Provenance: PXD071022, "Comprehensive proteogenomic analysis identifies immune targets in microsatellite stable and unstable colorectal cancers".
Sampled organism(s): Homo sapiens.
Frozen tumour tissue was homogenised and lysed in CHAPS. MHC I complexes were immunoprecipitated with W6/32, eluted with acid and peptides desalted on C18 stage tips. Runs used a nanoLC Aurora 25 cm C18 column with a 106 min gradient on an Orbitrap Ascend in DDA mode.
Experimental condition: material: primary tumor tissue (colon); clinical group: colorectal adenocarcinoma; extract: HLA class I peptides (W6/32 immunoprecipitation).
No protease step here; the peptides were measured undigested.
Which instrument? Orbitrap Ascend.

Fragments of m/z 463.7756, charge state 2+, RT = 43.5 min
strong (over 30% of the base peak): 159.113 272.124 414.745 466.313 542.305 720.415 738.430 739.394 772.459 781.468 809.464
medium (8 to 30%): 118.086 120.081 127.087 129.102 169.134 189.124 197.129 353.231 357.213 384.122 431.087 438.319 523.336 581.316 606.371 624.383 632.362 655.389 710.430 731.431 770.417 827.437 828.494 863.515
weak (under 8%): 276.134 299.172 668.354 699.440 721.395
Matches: {"RPVIGTNAV": "99%"}
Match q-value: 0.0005 | From protein: Disintegrin and metalloproteinase domain-containing protein 12 (ADAM12, O43184) | Residues the ladder does not order: R1-V3
Peak identities: y1 (118.086), y2 (189.124), b3 (353.231), a4 (438.319), b4 (466.313), b5 (523.336), b6-18 (606.371), b6 (624.383), a7 (710.430), b7-18 (720.415), b7-17 (721.395), b7 (738.430), a8 (781.468), b8 (809.464)